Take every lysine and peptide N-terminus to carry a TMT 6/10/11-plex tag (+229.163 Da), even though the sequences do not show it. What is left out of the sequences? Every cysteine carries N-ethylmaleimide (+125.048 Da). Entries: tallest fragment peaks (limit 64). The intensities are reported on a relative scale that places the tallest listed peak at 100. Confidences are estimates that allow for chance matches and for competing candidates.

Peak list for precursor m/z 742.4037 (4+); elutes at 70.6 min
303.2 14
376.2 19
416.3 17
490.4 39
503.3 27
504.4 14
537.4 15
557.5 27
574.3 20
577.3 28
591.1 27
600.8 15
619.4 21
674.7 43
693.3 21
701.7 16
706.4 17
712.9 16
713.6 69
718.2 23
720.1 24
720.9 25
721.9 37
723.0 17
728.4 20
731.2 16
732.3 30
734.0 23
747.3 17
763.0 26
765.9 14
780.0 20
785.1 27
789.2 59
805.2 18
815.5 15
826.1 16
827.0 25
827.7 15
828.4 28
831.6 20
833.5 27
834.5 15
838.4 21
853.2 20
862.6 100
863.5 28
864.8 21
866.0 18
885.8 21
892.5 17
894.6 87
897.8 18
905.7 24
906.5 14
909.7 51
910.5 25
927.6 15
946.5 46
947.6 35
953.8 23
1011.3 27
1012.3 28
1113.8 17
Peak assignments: 376.2 y1 | 490.4 y2 | 591.1 y8++ | 674.7 y14+++ or b13+++ | 732.3 y4 | 789.2 b16+++ | 805.2 y10++ | 815.5 b4-H2O | 831.6 y5 | 833.5 b4 | 834.5 b4 M+1 | 862.6 y11++ | 946.5 y6 or b5 | 1011.3 y14++ or b13++
Potential peptides:
1. CVFELPAEN[Deamidated]AKPHDVEINK 80%
Precursor neutral mass: 2965.586 Da

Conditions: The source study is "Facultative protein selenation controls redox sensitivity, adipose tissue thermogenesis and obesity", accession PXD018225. The sample was taken from Mus musculus. Enzyme used for proteolysis: trypsin. Precursors were fragmented using CID; instrument: LTQ Orbitrap Velos. Low-resolution MS/MS; allow 0.5 m/z on fragment masses.